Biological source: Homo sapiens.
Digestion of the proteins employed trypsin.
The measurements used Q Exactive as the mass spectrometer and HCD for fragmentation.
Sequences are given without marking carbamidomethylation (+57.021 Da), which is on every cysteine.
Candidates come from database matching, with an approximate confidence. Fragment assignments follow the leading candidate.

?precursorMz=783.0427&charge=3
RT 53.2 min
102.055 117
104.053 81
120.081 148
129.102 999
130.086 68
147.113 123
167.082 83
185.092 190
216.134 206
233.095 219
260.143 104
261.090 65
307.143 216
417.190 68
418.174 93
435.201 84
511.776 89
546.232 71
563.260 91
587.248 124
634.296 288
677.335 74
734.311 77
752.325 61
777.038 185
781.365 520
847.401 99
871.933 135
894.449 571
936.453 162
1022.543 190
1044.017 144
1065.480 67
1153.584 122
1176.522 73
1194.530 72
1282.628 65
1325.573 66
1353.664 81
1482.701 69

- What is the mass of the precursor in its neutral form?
  It comes to 2346.106 Da, via (m/z − 1.00728) × 3.

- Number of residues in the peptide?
  19 residues in total.

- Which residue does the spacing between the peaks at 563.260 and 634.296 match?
  A difference of 71.036 is observed; it matches alanine (A), residue mass 71.037.

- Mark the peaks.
  102.055,a1
104.053,M immonium
120.081,F immonium
129.102,y1-H2O
130.086,y1-NH3
147.113,y1
216.134,internal SK
233.095,a2
260.143,internal MK
261.090,b2
307.143,y2
417.190,y3-H2O
418.174,y3-NH3
435.201,y3
511.776,y8++
546.232,y4-NH3
563.260,y4
587.248,b5-H2O
634.296,y5
677.335,y11++
734.311,b6-H2O
752.325,b6
777.038,parent-H2O+++
781.365,y6
847.401,b7-H2O
871.933,y14++
894.449,y7
936.453,y15++
1022.543,y8
1044.017,y17++
1065.480,b9
1153.584,y9
1176.522,b10-H2O
1194.530,b10
1282.628,y10
1325.573,b11
1353.664,y11
1482.701,y12

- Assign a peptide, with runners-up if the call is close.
  EMSKEFIEAEMKLFAQQCK
Posterior probability: 0.99